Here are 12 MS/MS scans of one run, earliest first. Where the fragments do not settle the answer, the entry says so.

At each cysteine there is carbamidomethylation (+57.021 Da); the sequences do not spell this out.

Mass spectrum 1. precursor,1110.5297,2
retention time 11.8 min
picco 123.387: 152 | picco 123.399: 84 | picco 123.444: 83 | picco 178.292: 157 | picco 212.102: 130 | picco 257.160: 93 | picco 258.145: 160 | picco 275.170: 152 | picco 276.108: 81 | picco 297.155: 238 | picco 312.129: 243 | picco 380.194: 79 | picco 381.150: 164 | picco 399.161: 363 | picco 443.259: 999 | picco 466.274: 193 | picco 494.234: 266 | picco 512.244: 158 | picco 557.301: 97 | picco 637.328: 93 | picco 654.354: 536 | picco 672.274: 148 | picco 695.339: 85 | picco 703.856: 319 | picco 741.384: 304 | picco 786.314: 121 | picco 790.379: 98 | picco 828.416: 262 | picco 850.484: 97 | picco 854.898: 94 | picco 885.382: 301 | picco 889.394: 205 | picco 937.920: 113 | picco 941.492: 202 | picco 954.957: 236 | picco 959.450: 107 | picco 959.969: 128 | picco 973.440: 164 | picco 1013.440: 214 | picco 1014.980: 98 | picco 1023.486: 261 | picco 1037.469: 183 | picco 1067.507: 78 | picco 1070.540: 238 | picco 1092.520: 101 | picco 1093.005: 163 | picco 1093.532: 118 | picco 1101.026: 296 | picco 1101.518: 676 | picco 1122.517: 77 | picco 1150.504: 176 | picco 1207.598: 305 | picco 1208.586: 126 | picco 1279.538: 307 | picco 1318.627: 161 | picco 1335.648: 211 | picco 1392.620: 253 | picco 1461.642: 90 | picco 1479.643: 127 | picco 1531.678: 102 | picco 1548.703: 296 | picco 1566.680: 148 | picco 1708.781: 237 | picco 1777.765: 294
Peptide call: SSHSICNVQHELSSPNPAQK
Reliability: 0.99
Cleavages seen: 18 of 19 | Source protein: G kinase-anchoring protein 1 (Gkap1, Q9JMB0) | Species: Mus musculus
Explained peaks: 212.102 is int. PN | 257.160 is y2-H2O | 258.145 is y2-NH3 | 275.170 is y2 | 297.155 is int. PAQ | 312.129 is b3 | 381.150 is b4-H2O | 399.161 is b4 | 443.259 is y4 | 494.234 is b5-H2O | 512.244 is b5 | 557.301 is y5 | 637.328 is y6-NH3 | 654.354 is y6 | 672.274 is b6 | 741.384 is y7 | 786.314 is b7 | 828.416 is y8 | 854.898 is y15++ | 885.382 is b8 | 889.394 is b16++ | 937.920 is b17++ | 941.492 is y9 | 954.957 is y17++ | 973.440 is b18++ | 1013.440 is b9 | 1014.980 is y18-NH3++ | 1023.486 is y18++ | 1037.469 is b19++ | 1070.540 is y10 | 1101.518 is parent-H2O++ | 1150.504 is b10 | 1207.598 is y11 | 1279.538 is b11 | 1318.627 is y12-NH3 | 1335.648 is y12 | 1392.620 is b12 | 1461.642 is b13-H2O | 1479.643 is b13 | 1566.680 is b14 | 1708.781 is y15 | 1777.765 is b16

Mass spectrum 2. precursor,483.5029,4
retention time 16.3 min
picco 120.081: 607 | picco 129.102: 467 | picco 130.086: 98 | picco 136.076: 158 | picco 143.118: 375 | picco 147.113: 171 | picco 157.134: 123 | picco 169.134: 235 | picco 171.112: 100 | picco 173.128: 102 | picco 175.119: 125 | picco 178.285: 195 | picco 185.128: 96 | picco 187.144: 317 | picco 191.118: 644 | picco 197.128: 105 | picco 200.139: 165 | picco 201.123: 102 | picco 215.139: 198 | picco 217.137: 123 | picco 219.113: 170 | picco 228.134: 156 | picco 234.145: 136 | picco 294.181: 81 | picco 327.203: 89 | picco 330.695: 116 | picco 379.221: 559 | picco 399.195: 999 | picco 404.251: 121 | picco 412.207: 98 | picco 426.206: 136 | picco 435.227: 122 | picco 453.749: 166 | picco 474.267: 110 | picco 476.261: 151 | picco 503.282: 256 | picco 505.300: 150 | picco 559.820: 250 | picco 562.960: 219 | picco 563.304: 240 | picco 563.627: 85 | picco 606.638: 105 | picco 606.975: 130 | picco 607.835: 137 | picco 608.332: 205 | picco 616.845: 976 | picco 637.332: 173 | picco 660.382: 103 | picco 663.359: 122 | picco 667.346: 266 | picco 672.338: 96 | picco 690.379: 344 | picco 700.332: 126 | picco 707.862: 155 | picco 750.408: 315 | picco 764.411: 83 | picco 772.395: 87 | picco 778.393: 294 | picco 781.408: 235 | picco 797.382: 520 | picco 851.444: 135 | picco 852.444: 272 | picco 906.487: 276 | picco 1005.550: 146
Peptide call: LMGGMEIKKPSGPEPGFR
Reliability: 0.60
Lower-ranked matches: something unlisted [0.40]
Explained peaks: 120.081 is F immonium | 175.119 is y1 | 217.137 is a2 | 476.261 is y4 | 562.960 is y16+++ | 606.638 is y17+++ | 606.975 is y17+++ M+1 | 778.393 is y14-NH3++

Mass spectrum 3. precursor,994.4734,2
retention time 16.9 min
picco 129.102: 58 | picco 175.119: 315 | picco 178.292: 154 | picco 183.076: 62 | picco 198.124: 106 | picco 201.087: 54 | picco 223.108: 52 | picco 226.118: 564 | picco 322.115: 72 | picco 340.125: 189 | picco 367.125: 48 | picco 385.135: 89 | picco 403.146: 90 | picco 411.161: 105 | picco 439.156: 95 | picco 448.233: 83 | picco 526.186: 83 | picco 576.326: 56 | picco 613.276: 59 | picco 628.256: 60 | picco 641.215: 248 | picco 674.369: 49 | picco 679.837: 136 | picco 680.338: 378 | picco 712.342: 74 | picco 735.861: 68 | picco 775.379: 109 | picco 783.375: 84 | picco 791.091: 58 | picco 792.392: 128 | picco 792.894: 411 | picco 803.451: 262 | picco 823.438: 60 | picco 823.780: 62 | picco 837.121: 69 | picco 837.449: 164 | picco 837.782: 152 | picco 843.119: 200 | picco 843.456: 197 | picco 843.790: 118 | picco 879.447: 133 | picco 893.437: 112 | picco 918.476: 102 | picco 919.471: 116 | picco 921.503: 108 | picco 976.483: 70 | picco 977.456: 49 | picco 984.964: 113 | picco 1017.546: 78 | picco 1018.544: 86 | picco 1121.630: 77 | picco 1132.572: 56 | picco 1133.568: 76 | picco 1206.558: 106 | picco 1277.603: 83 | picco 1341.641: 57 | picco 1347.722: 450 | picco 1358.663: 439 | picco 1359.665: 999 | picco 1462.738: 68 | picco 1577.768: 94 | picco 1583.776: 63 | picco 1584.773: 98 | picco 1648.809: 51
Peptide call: DSHADDPESIKTQELFR
Reliability: 0.99
Cleavages seen: 8 of 16 | Source protein: Eukaryotic translation initiation factor 4 gamma 3 (Eif4g3, Q80XI3) | Species: Mus musculus
Explained peaks: 175.119 is y1 | 322.115 is b3-H2O | 340.125 is b3 | 411.161 is b4 | 439.156 is int. HADD | 526.186 is b5 | 641.215 is b6 | 674.369 is y11++ | 893.437 is y15++ | 921.503 is y7 | 1121.630 is y9 | 1347.722 is y11 | 1462.738 is y12 | 1577.768 is y13 | 1648.809 is y14
Probably mixed in: EASDPQPEDVDGGLKSWR/2 at m/z 993.46, with 201.087 is b2 | 403.146 is b4 | 576.326 is y4 | 628.256 is b6 | 803.451 is y7 | 918.476 is y8 | 1017.546 is y9 | 1132.572 is y10 | 1358.663 is y12 | 1583.776 is y14

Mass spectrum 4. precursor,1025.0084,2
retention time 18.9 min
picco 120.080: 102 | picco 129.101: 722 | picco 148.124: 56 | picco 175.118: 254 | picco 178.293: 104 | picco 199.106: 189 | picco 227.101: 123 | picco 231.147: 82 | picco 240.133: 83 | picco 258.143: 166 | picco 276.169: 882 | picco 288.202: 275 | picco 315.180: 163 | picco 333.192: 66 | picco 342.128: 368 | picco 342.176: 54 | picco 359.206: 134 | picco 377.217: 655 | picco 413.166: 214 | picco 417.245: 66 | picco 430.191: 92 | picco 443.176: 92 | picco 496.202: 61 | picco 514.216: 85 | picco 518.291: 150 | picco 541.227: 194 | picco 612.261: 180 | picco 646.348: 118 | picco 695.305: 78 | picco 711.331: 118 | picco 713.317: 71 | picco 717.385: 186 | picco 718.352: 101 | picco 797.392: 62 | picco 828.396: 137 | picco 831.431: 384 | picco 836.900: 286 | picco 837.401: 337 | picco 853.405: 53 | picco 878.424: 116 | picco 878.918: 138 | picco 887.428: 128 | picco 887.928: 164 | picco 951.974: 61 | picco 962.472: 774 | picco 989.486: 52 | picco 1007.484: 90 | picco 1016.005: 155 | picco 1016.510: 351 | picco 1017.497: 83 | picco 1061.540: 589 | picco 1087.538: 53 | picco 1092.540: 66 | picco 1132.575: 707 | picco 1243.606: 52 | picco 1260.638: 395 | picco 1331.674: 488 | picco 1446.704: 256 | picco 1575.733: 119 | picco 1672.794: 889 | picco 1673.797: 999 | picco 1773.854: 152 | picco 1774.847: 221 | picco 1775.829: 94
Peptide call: FKTPEDAQAVMNAQTEIR
Reliability: 0.99
Cleavages seen: 16 of 17 | Source protein: La-related protein 7 (Larp7, Q05CL8) | Species: Mus musculus
Explained peaks: 120.080 is F immonium | 175.118 is y1 | 199.106 is int. TP | 227.101 is int. PE | 276.169 is b2 | 288.202 is y2 | 342.128 is int. PED | 359.206 is b3-H2O | 377.217 is b3 | 413.166 is int. PEDA | 417.245 is y3 | 430.191 is int. AQTE | 443.176 is int. TPED | 518.291 is y4 | 541.227 is int. PEDAQ | 612.261 is int. PEDAQA | 646.348 is y5 | 717.385 is y6 | 828.396 is y15-NH3++ | 831.431 is y7 | 836.900 is y15++ | 837.401 is y15++ M+1 | 878.424 is y16-H2O++ | 878.918 is y16-NH3++ | 887.428 is y16++ | 887.928 is y16++ M+1 | 962.472 is y8 | 1016.005 is parent-H2O++ | 1016.510 is parent-H2O++ M+1 | 1061.540 is y9 | 1087.538 is b10 | 1132.575 is y10 | 1243.606 is y11-NH3 | 1260.638 is y11 | 1331.674 is y12 | 1446.704 is y13 | 1575.733 is y14 | 1672.794 is y15 | 1673.797 is y15 M+1 | 1773.854 is y16 | 1774.847 is y16 M+1

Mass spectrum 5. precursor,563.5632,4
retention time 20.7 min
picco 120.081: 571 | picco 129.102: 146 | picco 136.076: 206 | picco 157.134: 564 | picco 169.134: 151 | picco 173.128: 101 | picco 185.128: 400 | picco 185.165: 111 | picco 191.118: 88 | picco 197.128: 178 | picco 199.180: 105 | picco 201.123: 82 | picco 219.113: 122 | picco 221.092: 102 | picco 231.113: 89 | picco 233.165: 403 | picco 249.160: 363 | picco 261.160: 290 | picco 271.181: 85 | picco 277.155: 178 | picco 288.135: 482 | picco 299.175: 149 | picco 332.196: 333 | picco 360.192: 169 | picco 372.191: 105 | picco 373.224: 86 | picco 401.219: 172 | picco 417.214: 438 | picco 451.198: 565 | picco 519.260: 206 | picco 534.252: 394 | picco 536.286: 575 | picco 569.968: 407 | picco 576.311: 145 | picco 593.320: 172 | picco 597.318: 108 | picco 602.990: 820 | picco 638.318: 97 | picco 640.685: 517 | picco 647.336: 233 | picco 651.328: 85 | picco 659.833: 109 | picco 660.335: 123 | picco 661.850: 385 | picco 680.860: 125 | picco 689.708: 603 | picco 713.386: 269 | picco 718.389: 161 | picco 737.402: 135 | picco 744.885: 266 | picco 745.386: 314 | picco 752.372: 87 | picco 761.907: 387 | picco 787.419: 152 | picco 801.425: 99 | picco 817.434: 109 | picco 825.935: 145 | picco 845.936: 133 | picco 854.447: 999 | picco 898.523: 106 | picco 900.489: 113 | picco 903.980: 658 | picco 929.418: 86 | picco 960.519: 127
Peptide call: LAFLVGQSIHREPNLSLSNR
Reliability: 0.99
Cleavages seen: 12 of 19 | Source protein: Piwi-like protein 1 (Piwil1, Q9JMB7) | Species: Mus musculus
Explained peaks: 120.081 is F immonium | 157.134 is a2 | 173.128 is int. SI-CO | 185.128 is b2 | 191.118 is int. AF-CO | 201.123 is int. SI | 219.113 is int. AF | 233.165 is int. FL-CO | 261.160 is int. FL | 332.196 is b3 | 372.191 is int. VGQS | 569.968 is y15+++ | 576.311 is y5 | 593.320 is y10++ | 602.990 is y16+++ | 640.685 is y17+++ | 661.850 is y11++ | 689.708 is y18+++ | 713.386 is y19+++ | 718.389 is y12++ | 761.907 is y13++ | 825.935 is y14++ | 845.936 is y15-NH3++ | 854.447 is y15++ | 900.489 is y8 | 903.980 is y16++ | 960.519 is y17++

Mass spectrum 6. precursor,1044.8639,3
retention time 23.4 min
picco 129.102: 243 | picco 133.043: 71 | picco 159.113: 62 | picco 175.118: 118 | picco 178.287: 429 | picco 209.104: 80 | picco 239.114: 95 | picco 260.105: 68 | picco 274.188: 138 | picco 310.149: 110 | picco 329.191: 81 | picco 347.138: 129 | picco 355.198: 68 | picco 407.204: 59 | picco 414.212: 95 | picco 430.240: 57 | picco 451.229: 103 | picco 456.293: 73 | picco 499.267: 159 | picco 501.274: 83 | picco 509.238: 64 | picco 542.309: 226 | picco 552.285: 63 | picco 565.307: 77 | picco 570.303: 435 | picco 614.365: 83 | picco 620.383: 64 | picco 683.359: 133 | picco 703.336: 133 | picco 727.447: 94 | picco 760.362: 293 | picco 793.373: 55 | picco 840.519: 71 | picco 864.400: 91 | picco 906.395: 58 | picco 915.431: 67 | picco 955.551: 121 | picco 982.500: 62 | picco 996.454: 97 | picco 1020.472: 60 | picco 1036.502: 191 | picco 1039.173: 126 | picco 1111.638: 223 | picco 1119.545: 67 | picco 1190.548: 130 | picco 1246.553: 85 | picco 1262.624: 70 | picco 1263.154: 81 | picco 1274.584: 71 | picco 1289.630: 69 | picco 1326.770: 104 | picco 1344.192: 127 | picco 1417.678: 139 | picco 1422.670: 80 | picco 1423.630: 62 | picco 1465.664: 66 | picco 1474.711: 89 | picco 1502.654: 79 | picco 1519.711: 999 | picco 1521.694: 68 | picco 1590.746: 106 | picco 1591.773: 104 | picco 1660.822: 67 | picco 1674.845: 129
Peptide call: SVCVYGGGDRDGQIQDVSKGVDIIIATPGR
Reliability: 0.90
Cleavages seen: 13 of 29 | Source protein: RNA helicase (Ddx43, D3Z6P9) | Species: Mus musculus
Explained peaks: 133.043 is C(cam) immonium | 159.113 is a2 | 175.118 is y1 | 329.191 is y3 | 347.138 is b3 | 430.240 is y4 | 501.274 is y5 | 614.365 is y6 | 620.383 is y12++ | 727.447 is y7 | 840.519 is y8 | 955.551 is y9 | 1039.173 is parent-NH3+++ | 1111.638 is y11 | 1326.770 is y13 | 1344.192 is y26++

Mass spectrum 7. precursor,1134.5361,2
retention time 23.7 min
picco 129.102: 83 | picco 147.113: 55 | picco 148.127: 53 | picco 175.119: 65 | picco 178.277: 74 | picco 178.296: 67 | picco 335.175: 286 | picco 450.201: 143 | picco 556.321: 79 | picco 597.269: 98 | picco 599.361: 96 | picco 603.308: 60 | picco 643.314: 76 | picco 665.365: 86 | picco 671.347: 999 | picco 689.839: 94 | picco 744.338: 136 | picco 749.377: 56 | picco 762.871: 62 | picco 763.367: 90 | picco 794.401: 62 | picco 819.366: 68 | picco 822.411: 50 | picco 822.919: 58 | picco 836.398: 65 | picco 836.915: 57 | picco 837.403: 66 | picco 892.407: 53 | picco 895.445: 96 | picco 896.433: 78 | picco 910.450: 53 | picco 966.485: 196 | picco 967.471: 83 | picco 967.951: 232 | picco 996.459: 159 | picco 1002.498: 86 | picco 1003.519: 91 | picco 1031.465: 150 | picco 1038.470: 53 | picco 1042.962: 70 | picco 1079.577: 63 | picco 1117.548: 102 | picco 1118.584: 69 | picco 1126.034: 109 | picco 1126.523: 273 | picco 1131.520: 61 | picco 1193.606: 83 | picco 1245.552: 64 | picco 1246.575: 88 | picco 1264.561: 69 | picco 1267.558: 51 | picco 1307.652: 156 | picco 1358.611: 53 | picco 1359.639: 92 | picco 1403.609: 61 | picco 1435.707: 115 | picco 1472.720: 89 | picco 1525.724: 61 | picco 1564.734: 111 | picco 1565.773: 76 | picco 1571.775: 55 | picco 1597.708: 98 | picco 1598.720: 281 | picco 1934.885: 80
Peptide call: ALSQRDPPHNNFFFFDGMK
Reliability: 0.99
Cleavages seen: 10 of 18 | Source protein: SUMO-activating enzyme subunit 1 (Sae1, Q9R1T2) | Species: Mus musculus
Explained peaks: 129.102 is y1-H2O | 147.113 is y1 | 335.175 is y3 | 450.201 is y4 | 556.321 is b5 | 597.269 is y5 | 671.347 is b6 | 744.338 is y6 | 762.871 is b13++ | 763.367 is b13++ M+1 | 836.398 is b14++ | 1002.498 is b9 | 1038.470 is y8 | 1126.034 is parent-NH3++ | 1359.639 is b12-H2O | 1403.609 is y11 | 1597.708 is y13

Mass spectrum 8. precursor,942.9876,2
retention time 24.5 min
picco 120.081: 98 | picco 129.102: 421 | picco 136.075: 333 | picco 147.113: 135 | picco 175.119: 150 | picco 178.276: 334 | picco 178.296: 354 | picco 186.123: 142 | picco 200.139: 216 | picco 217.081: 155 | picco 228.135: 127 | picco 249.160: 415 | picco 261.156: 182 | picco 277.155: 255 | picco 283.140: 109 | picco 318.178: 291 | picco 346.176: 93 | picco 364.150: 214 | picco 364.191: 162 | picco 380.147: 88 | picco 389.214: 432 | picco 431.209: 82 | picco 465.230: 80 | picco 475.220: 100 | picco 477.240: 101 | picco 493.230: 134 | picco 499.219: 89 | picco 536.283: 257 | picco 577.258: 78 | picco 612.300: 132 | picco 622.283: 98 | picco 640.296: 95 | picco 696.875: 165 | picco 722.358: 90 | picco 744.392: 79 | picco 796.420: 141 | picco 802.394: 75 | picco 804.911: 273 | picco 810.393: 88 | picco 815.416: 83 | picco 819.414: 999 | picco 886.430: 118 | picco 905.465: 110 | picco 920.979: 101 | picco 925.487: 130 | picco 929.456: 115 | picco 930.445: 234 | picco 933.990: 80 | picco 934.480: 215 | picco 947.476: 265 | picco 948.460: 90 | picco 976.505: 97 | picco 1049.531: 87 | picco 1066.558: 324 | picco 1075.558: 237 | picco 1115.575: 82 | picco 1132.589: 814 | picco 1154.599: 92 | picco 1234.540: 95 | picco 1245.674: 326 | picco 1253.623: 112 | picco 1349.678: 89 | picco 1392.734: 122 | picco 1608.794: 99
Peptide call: LYSEFLGKQPWFAGNK
Reliability: 0.99
Cleavages seen: 15 of 15
Explained peaks: 120.081 is F immonium | 129.102 is y1-H2O | 136.075 is Y immonium | 147.113 is y1 | 186.123 is int. GK | 217.081 is int. SE | 249.160 is a2 | 261.156 is y2 | 277.155 is b2 | 318.178 is y3 | 346.176 is b3-H2O | 364.150 is int. SEF | 364.191 is b3 | 380.147 is int. YSE | 389.214 is y4 | 431.209 is int. PWF | 475.220 is b4-H2O | 493.230 is b4 | 536.283 is y5 | 612.300 is a5 | 622.283 is b5-H2O | 640.296 is b5 | 696.875 is y12++ | 722.358 is y6 | 802.394 is y7-NH3 | 804.911 is y14++ | 810.393 is b7 | 819.414 is y7 | 886.430 is y15++ | 930.445 is y8-NH3 | 933.990 is parent-H2O++ | 934.480 is parent-NH3++ | 947.476 is y8 | 1049.531 is b9-NH3 | 1066.558 is b9 | 1075.558 is y9 | 1115.575 is y10-NH3 | 1132.589 is y10 | 1245.674 is y11 | 1349.678 is b11 | 1392.734 is y12 | 1608.794 is y14

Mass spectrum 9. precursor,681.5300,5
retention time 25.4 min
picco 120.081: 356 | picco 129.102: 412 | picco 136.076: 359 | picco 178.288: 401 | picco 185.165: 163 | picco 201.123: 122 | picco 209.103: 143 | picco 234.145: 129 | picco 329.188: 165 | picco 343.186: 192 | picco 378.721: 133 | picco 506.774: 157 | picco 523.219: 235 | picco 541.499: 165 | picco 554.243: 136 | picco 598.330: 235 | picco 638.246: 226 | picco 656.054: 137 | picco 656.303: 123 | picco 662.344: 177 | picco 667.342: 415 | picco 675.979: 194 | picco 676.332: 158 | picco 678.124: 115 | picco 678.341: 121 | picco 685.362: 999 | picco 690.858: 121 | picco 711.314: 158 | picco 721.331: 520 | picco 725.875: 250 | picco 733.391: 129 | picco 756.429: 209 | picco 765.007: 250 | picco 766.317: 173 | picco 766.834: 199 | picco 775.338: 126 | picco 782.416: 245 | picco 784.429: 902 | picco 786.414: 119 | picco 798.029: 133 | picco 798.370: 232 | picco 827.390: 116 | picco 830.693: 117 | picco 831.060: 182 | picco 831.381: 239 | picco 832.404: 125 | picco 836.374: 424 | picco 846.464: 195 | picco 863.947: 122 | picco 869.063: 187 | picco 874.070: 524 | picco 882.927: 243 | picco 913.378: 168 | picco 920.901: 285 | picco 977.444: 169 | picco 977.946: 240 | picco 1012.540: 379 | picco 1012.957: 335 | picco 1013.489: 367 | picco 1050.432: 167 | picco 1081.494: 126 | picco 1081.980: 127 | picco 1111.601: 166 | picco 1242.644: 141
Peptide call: VIRNDSVLDVMHAIYQQNKEHFQDECSK
Reliability: 0.99
Cleavages seen: 18 of 27 | Source protein: Piwi-like protein 2 (Piwil2, Q8CDG1) | Species: Mus musculus
Explained peaks: 120.081 is F immonium | 129.102 is y1-H2O | 136.076 is Y immonium | 185.165 is a2 | 209.103 is int. HA | 234.145 is y2 | 343.186 is b6++ | 506.774 is b9++ | 523.219 is y4 | 598.330 is b5 | 638.246 is y5 | 667.342 is b6-H2O | 678.124 is parent-NH3^5 | 685.362 is b6 | 711.314 is y11++ | 721.331 is y17+++ | 725.875 is b13++ | 765.007 is y18+++ | 766.834 is y12-NH3++ | 775.338 is y12++ | 782.416 is b14++ | 784.429 is b7 | 798.029 is y19+++ | 798.370 is y19+++ M+1 | 836.374 is y20+++ | 863.947 is b15++ | 874.070 is y21+++ | 913.378 is y7 | 920.901 is y14++ | 977.444 is y15++ | 977.946 is y15++ M+1 | 1012.540 is b9 | 1012.957 is y16++ | 1050.432 is y8 | 1081.494 is y17++ | 1111.601 is b10 | 1242.644 is b11

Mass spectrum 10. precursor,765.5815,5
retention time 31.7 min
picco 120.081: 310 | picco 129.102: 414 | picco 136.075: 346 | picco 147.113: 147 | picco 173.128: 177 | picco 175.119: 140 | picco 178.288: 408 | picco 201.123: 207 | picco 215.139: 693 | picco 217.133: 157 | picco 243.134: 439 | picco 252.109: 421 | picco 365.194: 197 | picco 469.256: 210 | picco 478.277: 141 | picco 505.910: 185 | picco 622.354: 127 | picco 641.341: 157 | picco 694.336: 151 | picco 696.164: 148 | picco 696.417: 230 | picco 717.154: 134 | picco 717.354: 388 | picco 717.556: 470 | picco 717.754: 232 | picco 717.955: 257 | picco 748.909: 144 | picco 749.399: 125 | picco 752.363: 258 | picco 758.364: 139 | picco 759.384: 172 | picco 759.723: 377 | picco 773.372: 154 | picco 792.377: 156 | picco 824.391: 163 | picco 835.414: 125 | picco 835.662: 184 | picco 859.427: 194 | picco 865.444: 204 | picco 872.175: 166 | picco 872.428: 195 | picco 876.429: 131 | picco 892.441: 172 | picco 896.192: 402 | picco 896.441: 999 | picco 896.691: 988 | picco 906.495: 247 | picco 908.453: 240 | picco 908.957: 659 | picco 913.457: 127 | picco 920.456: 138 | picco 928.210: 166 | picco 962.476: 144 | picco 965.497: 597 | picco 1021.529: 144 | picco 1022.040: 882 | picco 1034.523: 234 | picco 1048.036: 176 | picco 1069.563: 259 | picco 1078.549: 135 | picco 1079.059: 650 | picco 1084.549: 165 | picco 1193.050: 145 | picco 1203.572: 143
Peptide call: LEPFCTQRPYTVHQMFYEALDKYGNLSALGFK
Reliability: 0.60
Lower-ranked matches: something unlisted [0.40]
Explained peaks: 120.081 is F immonium | 129.102 is y1-H2O | 136.075 is Y immonium | 147.113 is y1 | 215.139 is a2 | 243.134 is b2 | 622.354 is y6 | 717.154 is y30^5 | 717.354 is y30^5 M+1 | 717.556 is y30^5 M+2 | 717.754 is y30^5 M+3 | 748.909 is y14++ | 906.495 is y9 | 1069.563 is y10

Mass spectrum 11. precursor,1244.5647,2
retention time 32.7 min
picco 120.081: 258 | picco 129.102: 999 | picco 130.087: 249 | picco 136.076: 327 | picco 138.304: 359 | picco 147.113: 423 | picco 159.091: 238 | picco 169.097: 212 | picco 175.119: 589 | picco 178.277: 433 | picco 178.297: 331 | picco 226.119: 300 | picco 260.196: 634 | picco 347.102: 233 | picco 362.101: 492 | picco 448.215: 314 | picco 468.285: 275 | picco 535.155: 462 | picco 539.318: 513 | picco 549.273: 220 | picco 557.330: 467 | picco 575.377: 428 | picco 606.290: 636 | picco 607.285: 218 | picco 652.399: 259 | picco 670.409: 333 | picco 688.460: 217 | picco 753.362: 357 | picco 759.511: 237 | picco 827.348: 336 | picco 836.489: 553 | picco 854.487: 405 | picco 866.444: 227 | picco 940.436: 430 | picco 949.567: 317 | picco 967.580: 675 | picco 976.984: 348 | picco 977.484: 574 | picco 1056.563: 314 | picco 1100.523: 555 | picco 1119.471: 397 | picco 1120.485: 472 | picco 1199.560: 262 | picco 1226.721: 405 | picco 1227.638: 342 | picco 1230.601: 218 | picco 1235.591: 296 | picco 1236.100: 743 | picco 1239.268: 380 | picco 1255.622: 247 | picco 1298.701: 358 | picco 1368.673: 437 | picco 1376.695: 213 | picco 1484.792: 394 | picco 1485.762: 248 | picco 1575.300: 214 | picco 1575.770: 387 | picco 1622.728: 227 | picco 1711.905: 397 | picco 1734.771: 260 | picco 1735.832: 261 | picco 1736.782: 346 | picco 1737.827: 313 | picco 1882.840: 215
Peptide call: MICQEANSLCDLILTYDGESR
Reliability: 0.60
Lower-ranked matches: something unlisted [0.40]
Explained peaks: 136.076 is Y immonium | 175.119 is y1 | 448.215 is y4 | 827.348 is y7 | 940.436 is y8 | 1737.827 is y15-H2O

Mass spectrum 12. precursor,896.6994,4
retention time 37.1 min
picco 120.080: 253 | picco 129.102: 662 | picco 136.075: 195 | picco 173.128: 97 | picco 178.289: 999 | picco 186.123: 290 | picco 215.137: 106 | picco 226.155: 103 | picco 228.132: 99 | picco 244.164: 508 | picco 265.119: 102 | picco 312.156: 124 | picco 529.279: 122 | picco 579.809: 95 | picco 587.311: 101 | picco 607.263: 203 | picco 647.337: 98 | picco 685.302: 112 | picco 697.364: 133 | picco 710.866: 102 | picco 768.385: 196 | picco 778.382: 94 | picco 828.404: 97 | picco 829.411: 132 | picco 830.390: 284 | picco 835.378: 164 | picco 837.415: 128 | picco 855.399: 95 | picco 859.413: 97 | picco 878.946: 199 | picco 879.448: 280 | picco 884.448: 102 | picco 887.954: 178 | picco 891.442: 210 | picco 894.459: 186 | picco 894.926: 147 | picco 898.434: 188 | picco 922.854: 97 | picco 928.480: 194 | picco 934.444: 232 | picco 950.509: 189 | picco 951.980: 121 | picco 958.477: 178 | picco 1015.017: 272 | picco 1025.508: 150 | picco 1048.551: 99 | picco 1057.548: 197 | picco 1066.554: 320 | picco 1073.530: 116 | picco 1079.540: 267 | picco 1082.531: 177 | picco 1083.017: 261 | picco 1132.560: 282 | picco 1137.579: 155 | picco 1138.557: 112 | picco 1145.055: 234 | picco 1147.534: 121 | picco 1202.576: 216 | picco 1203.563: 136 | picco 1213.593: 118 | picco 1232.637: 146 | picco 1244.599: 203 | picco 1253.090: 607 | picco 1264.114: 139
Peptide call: RPWFAGDKVTYVDFLAYDILDQYRMFEPK
Reliability: 0.90
Cleavages seen: 11 of 28
Explained peaks: 120.080 is F immonium | 129.102 is y1-H2O | 136.075 is Y immonium | 226.155 is y2-H2O | 244.164 is y2 | 529.279 is b9++ | 579.809 is b10++ | 587.311 is b4 | 697.364 is b6-H2O | 710.866 is b12++ | 768.385 is b13++ | 829.411 is b21+++ | 830.390 is b7 | 859.413 is y13++ | 894.926 is y14++ | 958.477 is b8 | 1057.548 is b9 | 1073.530 is y17-H2O++ | 1082.531 is y17++ | 1213.593 is y19++ | 1264.114 is y20++

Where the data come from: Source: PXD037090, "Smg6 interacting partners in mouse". organism=Mus musculus. The sample: material: chromatoid body from testis; genotype: Smg6 germ-cell conditional knockout (Ngn3-Cre); extract: DDX4 immunoprecipitation (chromatoid body isolation). Cleaved with trypsin. Instrument used: LTQ Orbitrap Elite. Fragmentation used: HCD.